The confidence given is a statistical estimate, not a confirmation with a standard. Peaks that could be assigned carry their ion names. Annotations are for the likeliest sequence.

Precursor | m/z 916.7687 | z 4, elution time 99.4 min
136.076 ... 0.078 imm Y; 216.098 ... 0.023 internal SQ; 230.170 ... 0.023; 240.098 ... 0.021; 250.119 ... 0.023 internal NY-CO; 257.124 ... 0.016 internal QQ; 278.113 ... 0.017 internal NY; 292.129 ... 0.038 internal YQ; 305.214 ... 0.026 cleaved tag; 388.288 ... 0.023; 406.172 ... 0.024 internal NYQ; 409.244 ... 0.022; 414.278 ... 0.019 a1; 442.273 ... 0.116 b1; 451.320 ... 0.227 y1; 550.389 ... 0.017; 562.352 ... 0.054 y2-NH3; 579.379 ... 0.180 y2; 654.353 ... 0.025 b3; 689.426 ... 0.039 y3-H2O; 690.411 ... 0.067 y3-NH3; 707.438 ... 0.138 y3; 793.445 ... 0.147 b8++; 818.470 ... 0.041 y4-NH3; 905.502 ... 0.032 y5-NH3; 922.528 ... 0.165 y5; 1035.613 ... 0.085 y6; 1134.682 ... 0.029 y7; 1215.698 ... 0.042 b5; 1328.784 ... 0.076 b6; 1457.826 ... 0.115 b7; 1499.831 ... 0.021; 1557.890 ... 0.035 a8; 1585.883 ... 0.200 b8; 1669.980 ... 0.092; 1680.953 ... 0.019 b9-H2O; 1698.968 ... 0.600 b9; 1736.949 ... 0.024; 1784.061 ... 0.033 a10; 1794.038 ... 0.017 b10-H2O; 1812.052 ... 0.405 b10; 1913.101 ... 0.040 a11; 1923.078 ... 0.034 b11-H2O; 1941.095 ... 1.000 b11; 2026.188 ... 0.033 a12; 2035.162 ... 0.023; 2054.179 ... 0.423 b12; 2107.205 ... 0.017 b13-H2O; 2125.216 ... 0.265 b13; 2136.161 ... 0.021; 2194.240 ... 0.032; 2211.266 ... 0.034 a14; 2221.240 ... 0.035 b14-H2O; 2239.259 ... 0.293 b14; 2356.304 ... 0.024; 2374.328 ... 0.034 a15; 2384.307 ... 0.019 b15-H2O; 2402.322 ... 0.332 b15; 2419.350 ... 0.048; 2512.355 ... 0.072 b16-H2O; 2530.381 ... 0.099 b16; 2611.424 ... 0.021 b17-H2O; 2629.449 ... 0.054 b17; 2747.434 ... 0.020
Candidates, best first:
1. [TMTpro]-HPDK[TMTpro]EIEQLIELANYQVLSQQQK[TMTpro] (confidence 0.99)
PTMs: a TMTpro tag on the N-terminus, a TMTpro tag on K4 and a TMTpro tag on K23
Explained intensity: 94%
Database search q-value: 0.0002

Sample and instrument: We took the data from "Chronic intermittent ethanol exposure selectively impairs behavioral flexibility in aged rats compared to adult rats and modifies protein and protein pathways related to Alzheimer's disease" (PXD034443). The specimen is from Rattus norvegicus. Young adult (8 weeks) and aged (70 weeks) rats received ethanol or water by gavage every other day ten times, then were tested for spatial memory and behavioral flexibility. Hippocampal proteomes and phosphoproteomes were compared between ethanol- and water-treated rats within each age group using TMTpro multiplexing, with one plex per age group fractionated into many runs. Sample details: material: hippocampus; time: young adult (8 weeks old at start); tmt mix: ethanol gavage and water gavage rats; fraction: 6. Digest: trypsin. Measurements were performed with Q Exactive HF as the instrument.